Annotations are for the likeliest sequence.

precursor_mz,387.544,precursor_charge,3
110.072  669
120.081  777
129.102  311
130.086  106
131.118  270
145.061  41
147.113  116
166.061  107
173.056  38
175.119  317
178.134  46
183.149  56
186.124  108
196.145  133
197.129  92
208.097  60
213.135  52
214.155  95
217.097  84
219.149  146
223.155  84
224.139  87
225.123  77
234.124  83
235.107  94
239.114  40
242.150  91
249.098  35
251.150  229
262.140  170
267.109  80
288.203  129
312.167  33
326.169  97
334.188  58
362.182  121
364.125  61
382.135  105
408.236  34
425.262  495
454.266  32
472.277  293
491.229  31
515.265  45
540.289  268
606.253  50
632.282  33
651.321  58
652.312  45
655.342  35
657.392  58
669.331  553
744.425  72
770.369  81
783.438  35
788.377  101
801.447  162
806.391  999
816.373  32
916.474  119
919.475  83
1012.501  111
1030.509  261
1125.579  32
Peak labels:
110.072,imm H
175.119,y1
213.135,y3++
214.155,a2
223.155,int(LH-CO)
224.139,b2-H2O
225.123,b2-NH3
239.114,int(HE-CO)
242.150,b2
249.098,int(HE-H2O)
251.150,int(LH)
267.109,int(HE)
288.203,y2
364.125,int(HED-H2O)
382.135,int(HED)
408.236,y3-NH3
425.262,y3
515.265,y8-H2O++
540.289,y4
651.321,y5-H2O
652.312,y5-NH3
669.331,y5
788.377,y6-H2O
806.391,y6
919.475,y7
1030.509,y8-NH3
Rank 1: LQLHEDHLR
Chance of being right: 0.99
PTMs: none | Monoisotopic mass: 1159.6098 Da | Matched intensity: 54% | Backbone bonds with an ion: 7 of 8 | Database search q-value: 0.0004 | Observed mass: 1159.610 Da

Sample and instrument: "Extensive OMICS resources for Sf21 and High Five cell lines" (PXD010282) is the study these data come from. Species in the dataset: Spodoptera frugiperda and Trichoplusia ni. Conditions of this sample: strain: Sf21; material: cells; extract: tryptic peptides, high pH reversed-phase prefractionated; method: MaxQuant Andromeda peak list, HCD FTMS. The peptides result from digestion with trypsin. Processing: isotope clusters collapsed and converted to charge 1; other peaks left as measured.